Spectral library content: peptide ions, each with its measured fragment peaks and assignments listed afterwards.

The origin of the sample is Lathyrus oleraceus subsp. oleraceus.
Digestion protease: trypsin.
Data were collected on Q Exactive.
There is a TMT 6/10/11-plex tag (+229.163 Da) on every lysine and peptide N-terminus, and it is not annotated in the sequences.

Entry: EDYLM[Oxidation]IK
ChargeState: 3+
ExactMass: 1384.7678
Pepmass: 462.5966
120.0809[2]
136.0756[13] imm Y
169.1334[3]
173.1495[2]
180.1017[2]
186.1529[2]
230.1700[21] cleaved tag
233.1315[2]
248.1805[2]
253.2481[41]
255.2494[29]
257.2597[12]
259.2670[8]
331.2178[3] a1
331.2538[2]
359.2124[9] b1
375.2719[1]
376.2417[1]
376.2752[45] y1
386.2591[2]
402.2544[5]
471.3482[2] y2-H2O
473.2349[2]
474.2394[100] b2
489.3594[26] y2
499.2351[3]
499.3443[7]
545.3727[1]
572.3962[19] y3-CH4SO
609.3073[20] a3
636.3033[1]
636.3921[2] y3
637.3024[55] b3
722.3918[8] a4
750.3860[18] b4
833.4225[2] b5-CH4SO
918.5132[5]
Confidence: 0.98

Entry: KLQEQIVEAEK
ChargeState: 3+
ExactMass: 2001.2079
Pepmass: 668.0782
110.0716[3]
136.0757[3]
155.1239[2]
173.1496[4]
175.1190[2]
186.1534[4]
188.1597[2]
230.1701[42] cleaved tag
247.1965[2]
253.2479[100]
255.2524[75]
257.2613[50]
259.2673[37]
273.2126[2]
311.2362[2]
313.2437[2]
315.2596[2]
351.3116[2]
376.2753[20] y1
432.3130[3]
433.3108[2]
441.3117[2]
473.3287[2]
487.3039[3] y2-H2O
505.3179[7] y2
517.2803[3]
520.8320[2]
542.8389[2]
559.4348[8] a1
576.3555[15] y3
587.4276[14] b1
590.4081[3]
593.3143[2]
665.3689[2]
672.5156[6] a2
673.4506[1]
687.3879[3] y4-H2O
700.5112[8] b2
705.3959[17] y4
717.5367[2]
800.5764[8] a3
802.4866[4]
804.4648[14] y5
819.5203[2]
828.5718[17] b3
902.5603[2]
915.5375[1]
917.5494[4] y6
929.6172[20] a4
930.5485[4]
957.6124[41] b4
974.6388[16]
1057.6757[38] a5
1085.6747[77] b5
1170.7561[10] a6
1198.7550[17] b6
1201.7188[4]
1297.8170[4] b7
1315.7297[6]
1426.8688[3] b8
1693.9810[2]
1845.0890[3]
1847.0861[10]
2002.2148[7] parent
Confidence: 0.99

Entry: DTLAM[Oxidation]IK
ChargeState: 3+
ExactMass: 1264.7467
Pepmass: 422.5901
138.0549[11]
141.1023[3]
155.0817[2]
169.0608[2]
169.1336[6]
170.0812[3]
173.1495[2]
186.1527[2]
188.1599[2]
198.0760[11]
202.0534[2]
207.1856[2]
219.0797[2] int(AM[Oxidation])
226.0824[1]
230.1701[41] cleaved tag
233.1318[4]
240.1709[2]
244.0927[2]
247.1966[3]
248.1809[4]
253.2445[58]
255.2503[55]
257.2579[48]
259.2637[24]
266.1708[2]
273.2124[8]
322.2207[3]
331.2538[4]
345.1969[37] b1
359.2501[3] y1-NH3
374.2233[3]
375.2725[2]
376.2755[100] y1
386.2592[5]
400.2393[2]
402.2186[15]
418.2498[31] a2
428.2342[8] b2-H2O
445.2609[8]
446.2448[98] b2
471.3485[8] y2-H2O
487.3080[7]
488.3560[2]
489.3599[53] y2
499.3442[15]
513.3246[3]
515.3029[13]
531.3344[31] a3
541.3177[8] b3-H2O
545.3734[2]
558.3398[2]
559.3288[90] b3
572.3965[24] y3-CH4SO
586.3765[1]
602.3704[14] a4
629.3635[2]
630.3657[73] b4
636.3942[2] y3
643.4347[4] y4-CH4SO
713.4033[3] b5-CH4SO
777.4009[3] b5
798.4920[9]
803.5018[4]
1201.7516[4]
Confidence: 0.99